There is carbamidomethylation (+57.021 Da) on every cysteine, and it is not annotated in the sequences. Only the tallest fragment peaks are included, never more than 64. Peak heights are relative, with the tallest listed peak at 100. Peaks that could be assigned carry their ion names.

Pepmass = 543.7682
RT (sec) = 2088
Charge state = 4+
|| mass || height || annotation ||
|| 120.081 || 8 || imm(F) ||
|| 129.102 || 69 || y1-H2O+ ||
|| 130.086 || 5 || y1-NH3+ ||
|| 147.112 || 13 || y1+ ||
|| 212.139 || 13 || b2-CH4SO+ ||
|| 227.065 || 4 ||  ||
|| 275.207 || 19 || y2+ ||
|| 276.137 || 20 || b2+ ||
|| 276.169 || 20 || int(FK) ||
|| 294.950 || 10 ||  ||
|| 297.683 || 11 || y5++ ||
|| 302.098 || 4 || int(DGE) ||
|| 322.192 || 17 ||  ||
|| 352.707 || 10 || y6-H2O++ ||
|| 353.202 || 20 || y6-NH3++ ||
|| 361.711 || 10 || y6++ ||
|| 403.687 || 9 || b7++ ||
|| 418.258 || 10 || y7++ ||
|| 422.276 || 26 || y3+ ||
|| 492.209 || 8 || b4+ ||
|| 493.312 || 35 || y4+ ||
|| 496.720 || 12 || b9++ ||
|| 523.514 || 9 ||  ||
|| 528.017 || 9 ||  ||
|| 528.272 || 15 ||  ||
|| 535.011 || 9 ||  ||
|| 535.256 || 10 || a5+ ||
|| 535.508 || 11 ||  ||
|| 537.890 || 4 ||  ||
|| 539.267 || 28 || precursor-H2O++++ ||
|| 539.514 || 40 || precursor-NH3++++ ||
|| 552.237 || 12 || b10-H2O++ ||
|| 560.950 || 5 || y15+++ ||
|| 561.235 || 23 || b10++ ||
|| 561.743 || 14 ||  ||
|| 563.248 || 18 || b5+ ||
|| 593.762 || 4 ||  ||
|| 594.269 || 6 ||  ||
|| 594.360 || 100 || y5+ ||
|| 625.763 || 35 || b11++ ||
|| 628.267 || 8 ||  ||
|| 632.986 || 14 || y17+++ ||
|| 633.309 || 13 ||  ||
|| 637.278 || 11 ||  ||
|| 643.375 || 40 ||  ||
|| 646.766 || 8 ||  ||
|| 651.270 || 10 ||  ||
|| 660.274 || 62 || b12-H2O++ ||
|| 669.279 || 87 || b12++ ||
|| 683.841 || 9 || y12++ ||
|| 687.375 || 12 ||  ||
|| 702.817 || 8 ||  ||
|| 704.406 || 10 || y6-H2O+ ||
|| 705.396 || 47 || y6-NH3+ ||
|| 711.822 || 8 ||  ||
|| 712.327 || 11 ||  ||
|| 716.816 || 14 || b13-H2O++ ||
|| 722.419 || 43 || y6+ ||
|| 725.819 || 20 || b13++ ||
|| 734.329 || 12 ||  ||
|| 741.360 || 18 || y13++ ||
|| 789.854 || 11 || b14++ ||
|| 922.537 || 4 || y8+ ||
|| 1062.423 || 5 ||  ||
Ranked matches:
- M[+15.9949]KSEAKDGEEESLQTAFKK	0.99
Chemical formula: C91H150N24O35S
Calculated monoisotopic mass: 2171.0416 Da
Precursor error: +1.0 ppm
Source protein: Oxidative stress-responsive serine-rich protein 1 (OSER1, Q9NX31)
Residues: 1-19
Stretches of unproven order: M1-K2, S3-E4, G8-E9

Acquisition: Organism: Homo sapiens. Proteolysis: trypsin. Fragment ions were generated by HCD.